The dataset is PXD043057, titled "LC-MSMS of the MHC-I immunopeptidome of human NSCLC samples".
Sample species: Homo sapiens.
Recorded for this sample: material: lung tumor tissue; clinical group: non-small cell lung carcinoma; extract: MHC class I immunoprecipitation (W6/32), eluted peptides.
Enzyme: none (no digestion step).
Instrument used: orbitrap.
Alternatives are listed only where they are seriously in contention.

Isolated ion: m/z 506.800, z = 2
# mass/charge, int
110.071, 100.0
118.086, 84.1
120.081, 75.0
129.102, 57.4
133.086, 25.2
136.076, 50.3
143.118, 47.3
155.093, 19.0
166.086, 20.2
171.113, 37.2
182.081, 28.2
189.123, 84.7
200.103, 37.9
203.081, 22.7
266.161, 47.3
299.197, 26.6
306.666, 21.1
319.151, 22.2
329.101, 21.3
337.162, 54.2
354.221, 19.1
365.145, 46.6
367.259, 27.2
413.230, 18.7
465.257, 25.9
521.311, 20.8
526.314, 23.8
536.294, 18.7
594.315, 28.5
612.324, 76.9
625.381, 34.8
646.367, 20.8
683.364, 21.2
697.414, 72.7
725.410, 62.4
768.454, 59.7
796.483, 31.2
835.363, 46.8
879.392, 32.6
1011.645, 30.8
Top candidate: AQHKFLVAV
Match confidence: confident, 99%
Alternatives: none found
Chemical formula: C48H77N13O11
Monoisotopic mass: 1011.5866 Da
Explained intensity: 54%
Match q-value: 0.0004
From protein: Ribosome quality control complex subunit TCF25 (TCF25, Q9BQ70)
Position in protein: 259-267
Taxon: Homo sapiens
Neutral mass: 1011.585 Da
What each peak is:
110.071 → immonium H
118.086 → y1
120.081 → immonium F
171.113 → y2-H2O
189.123 → y2
200.103 → b2
266.161 → internal-HK
306.666 → b5^2
319.151 → b3-H2O
337.162 → b3
413.230 → internal-HKF
465.257 → b4
526.314 → internal-HKFL
594.315 → b5-H2O
612.324 → b5
697.414 → a6
725.410 → b6